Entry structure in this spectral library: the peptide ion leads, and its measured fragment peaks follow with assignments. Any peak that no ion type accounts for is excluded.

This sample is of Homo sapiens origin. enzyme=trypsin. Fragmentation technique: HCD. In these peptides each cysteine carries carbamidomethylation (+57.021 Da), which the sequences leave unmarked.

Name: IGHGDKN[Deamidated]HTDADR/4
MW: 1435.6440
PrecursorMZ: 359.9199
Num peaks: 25
110.0715 47 imm H
143.1174 3 a2
171.1137 3 b2
175.1191 42 y1
252.1095 7 int(GHG)
290.1465 7 y2
310.1142 6 int(HGD)
348.6558 22 y6-H2O^2
355.4138 4 p-H2O^4
357.6625 34 y6^2
367.1348 12 int(GHGD)
406.1679 12 y7-H2O^2
415.1750 10 y7^2
422.8522 17 y11^3
441.8611 100 y12^3
470.2143 10 y8-H2O^2
476.2094 46 y4
479.2250 16 y8^2
556.2414 40 y10-H2O^2
559.2462 3 y5-H2O
565.2467 49 y10^2
577.2579 57 y5
696.3015 3 y6-H2O
714.3149 17 y6
829.3438 13 y7
Conf.: almost certain